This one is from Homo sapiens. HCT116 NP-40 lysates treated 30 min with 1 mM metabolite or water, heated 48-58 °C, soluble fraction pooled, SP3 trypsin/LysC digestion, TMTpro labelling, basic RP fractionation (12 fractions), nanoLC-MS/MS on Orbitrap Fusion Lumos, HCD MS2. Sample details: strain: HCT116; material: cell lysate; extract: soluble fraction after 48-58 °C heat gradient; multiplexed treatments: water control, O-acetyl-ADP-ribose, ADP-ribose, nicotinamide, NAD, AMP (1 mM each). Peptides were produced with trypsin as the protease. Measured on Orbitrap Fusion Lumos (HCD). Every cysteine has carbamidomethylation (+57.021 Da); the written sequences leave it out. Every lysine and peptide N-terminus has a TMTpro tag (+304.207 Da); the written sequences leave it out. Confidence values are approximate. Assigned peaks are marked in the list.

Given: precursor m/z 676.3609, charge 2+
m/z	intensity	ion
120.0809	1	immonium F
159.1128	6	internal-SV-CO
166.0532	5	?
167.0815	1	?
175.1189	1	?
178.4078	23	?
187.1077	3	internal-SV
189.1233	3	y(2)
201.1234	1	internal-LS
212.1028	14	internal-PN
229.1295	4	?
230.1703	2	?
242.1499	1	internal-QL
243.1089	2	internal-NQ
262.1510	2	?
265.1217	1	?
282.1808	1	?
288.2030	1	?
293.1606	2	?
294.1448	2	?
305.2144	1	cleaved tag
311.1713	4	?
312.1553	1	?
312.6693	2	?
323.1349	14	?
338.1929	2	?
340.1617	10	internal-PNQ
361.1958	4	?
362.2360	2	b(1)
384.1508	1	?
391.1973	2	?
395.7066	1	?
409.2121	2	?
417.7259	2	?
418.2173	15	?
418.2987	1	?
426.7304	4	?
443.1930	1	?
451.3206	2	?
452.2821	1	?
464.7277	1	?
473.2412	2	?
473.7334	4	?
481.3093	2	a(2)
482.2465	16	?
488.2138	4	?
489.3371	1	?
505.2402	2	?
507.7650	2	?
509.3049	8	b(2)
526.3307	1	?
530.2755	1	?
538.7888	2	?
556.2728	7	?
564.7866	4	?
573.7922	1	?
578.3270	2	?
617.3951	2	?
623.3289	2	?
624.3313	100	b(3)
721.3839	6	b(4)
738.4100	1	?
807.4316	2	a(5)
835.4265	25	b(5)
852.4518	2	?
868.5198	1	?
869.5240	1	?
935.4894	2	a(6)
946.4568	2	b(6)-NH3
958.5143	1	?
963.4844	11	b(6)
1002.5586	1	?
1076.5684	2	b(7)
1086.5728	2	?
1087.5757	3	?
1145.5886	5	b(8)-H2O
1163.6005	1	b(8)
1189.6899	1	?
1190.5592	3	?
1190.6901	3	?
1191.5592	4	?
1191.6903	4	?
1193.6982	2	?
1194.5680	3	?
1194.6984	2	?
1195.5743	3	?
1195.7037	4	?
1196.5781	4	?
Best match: GFDPNQLSVA
Certainty: 99%
Calculated mass: 1350.7104 Da | Precursor error: -2.3 ppm | Share of listed intensity explained: 50% | From protein: Alkyldihydroxyacetonephosphate synthase, peroxisomal (AGPS, O00116) | Residues: 457-466 | Precursor neutral mass: 1350.707 Da | Order taken from the database: V9-A10